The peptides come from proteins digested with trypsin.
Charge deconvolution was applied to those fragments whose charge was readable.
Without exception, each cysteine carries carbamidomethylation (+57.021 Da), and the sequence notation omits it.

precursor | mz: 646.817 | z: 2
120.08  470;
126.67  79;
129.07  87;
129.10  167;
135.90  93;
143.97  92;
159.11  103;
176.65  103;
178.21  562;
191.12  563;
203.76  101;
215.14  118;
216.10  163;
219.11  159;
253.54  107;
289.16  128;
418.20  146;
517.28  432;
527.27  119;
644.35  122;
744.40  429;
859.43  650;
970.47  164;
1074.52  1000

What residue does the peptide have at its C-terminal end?
R, arginine.

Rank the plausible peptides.
AFSQDNLVENR, high

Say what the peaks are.
mz,ion
120.08,immonium F
191.12,a(2)
216.10,internal SQ
219.11,b(2)
289.16,y(2)
418.20,y(3)
517.28,y(4)
744.40,y(6)
859.43,y(7)
970.47,y(8)-NH3
1074.52,y(9)

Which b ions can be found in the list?
b2.